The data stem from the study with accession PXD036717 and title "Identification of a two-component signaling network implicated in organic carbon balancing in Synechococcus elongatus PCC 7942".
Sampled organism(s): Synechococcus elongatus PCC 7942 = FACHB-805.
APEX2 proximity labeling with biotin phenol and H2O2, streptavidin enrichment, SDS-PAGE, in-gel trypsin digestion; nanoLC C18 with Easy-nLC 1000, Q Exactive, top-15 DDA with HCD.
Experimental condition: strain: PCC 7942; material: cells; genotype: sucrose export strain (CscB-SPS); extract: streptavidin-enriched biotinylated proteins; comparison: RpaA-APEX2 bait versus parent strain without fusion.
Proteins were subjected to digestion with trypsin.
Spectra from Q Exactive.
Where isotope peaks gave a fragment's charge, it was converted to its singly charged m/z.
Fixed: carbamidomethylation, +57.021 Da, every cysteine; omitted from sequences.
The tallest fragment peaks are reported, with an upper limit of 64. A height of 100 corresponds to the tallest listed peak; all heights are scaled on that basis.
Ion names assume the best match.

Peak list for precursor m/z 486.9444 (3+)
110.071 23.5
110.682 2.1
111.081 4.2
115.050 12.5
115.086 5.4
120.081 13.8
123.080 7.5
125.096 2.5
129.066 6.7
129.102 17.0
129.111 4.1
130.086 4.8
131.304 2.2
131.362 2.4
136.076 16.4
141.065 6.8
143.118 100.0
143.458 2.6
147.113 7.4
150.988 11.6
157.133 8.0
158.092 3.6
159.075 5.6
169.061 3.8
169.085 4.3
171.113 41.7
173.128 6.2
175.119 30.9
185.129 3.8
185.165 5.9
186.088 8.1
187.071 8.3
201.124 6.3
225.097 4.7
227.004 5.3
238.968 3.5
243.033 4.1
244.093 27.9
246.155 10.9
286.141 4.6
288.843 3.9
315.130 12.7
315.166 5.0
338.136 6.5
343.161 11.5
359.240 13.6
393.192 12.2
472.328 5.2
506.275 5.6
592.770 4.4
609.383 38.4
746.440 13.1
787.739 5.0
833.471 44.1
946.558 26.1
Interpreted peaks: 110.071 is imm. H, 115.050 is internal GG, 129.066 is internal AG, 143.118 is a2, 157.133 is internal IA-CO, 158.092 is y1-NH3, 159.075 is internal GE-CO, 169.061 is internal GE-H2O, 171.113 is b2, 173.128 is internal LS-CO, 175.119 is y1, 185.129 is internal IA, 186.088 is internal AGG, 187.071 is internal GE, 201.124 is internal LS, 225.097 is internal SH, 244.093 is internal GGE, 246.155 is y2, 286.141 is internal GEV, 315.130 is internal AGGE, 343.161 is internal GGEV, 359.240 is y3, 472.328 is y4, 609.383 is y5, 746.440 is y6, 833.471 is y7, 946.558 is y8
Match: VAGGEVLSHHIIAR [99%]
Modifications: none; Theoretical neutral mass: 1457.8103 Da; Backbone bonds with an ion: 9 of 13; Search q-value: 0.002; Protein match: Carboxysome shell protein CcmK2 (ccmK2, Q03511); Precursor neutral mass: 1457.811 Da; Order not fixed by the main ion series: V1-A2, G3-V6